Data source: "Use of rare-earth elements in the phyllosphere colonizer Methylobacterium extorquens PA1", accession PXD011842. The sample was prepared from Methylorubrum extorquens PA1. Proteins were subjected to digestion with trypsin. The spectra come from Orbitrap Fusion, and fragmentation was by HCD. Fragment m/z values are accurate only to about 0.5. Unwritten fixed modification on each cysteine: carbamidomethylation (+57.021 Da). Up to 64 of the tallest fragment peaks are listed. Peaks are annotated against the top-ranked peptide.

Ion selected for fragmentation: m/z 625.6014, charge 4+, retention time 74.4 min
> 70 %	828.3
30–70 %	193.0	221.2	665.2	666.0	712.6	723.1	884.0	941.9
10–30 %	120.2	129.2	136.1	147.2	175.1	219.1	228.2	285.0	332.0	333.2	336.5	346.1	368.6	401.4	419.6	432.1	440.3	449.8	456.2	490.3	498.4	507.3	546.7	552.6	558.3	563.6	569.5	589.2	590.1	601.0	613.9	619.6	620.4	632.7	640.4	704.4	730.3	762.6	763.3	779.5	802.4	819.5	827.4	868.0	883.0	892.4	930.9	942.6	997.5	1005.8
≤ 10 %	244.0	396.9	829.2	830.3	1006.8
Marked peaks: 147.2 = y1; 346.1 = y3; 401.4 = y8 2+; 730.3 = y14 2+; 779.5 = y15 2+; 828.3 = y16 2+; 552.6 = y16 3+; 941.9 = y18 2+; 1005.8 = y19 2+; 723.1 = y21 3+; 221.2 = b2; 490.3 = b5; 129.2 = y1-H2O; 193.0 = a2; 136.1 = imm Y
Sequence: GYLGVQVQPVTKDIAEGLGLDKAK (0.99)
Monoisotopic mass: 2498.3744 Da
Matched intensity: 35%
Backbone bonds with an ion: 10 of 23
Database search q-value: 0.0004
Neutral mass: 2498.376 Da